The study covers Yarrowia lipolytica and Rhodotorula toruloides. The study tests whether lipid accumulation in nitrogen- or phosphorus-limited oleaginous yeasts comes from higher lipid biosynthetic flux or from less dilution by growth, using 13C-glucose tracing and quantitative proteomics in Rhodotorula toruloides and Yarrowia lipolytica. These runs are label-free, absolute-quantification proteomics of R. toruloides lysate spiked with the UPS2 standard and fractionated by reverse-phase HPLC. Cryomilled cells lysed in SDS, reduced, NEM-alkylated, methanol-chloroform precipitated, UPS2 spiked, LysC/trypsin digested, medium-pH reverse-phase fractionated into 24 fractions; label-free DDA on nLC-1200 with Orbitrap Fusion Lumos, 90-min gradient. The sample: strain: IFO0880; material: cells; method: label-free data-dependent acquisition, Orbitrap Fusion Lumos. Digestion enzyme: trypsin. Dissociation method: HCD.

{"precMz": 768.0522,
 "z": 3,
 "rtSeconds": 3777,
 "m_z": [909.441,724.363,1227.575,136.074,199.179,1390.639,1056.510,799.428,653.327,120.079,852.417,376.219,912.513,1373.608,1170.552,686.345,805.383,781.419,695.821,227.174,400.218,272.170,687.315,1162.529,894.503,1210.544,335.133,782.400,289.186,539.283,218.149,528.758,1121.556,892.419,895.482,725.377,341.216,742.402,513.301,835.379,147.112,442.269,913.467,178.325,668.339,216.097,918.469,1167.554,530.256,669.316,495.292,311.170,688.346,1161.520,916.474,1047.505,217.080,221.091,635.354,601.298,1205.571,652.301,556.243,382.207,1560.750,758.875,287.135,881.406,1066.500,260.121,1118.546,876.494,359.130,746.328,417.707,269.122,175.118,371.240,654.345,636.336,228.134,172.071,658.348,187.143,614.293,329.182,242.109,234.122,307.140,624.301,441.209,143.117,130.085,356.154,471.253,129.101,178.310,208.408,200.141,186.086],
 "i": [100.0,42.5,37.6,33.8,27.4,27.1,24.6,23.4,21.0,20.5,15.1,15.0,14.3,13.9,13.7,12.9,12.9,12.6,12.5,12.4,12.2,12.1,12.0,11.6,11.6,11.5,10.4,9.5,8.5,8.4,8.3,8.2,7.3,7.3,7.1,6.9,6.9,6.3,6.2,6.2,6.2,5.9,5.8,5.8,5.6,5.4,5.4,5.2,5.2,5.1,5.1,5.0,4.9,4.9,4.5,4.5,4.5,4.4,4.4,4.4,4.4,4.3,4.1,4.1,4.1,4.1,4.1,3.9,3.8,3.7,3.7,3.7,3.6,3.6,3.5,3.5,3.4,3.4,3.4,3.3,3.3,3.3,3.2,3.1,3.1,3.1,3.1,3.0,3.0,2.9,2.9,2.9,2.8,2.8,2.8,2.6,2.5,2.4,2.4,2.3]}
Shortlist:
- IINTASAAGIYGNFGQANYSAAK (firm)
Modifications: none; Chemical formula: C102H156N28O33; Monoisotopic mass: 2301.1390 Da; Bond coverage: 19 of 22; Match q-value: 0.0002; Neutral mass: 2301.135 Da; Order taken from the database: S6-A8
Assigned peaks: 120.079 = Imm-F | 129.101 = y1-18 | 130.085 = y1-17 | 136.074 = Imm-Y | 147.112 = y1 | 172.071 = int. GN | 186.086 = int. GQ | 199.179 = a2 | 200.141 = y2-18 | 216.097 = int. NT | 218.149 = y2 | 221.091 = int. YG | 227.174 = b2 | 228.134 = int. IN | 260.121 = int. TAS | 269.122 = int. NTA-18 | 287.135 = int. NTA | 289.186 = y3 | 311.170 = int. INT-18 | 329.182 = int. INT | 335.133 = int. YGN | 341.216 = b3 | 376.219 = y4 | 400.218 = int. INTA | 417.707 = y8-18^2 | 442.269 = b4 | 495.292 = b5-18 | 513.301 = b5 | 528.758 = y10^2 | 539.283 = y5 | 614.293 = y12^2 | 653.327 = y6 | 654.345 = b7-17 | 687.315 = y13-17^2 | 695.821 = y13^2 | 724.363 = y7 | 725.377 = b8-17 | 742.402 = b8 | 781.419 = b9-18 | 782.400 = b9-17 | 799.428 = b9 | 852.417 = y8 | 892.419 = y9-17 | 894.503 = b10-18 | 895.482 = b10-17 | 909.441 = y9 | 912.513 = b10 | 1056.510 = y10 | 1170.552 = y11 | 1210.544 = y12-17 | 1227.575 = y12 | 1373.608 = y13-17 | 1390.639 = y13 | 1560.750 = y15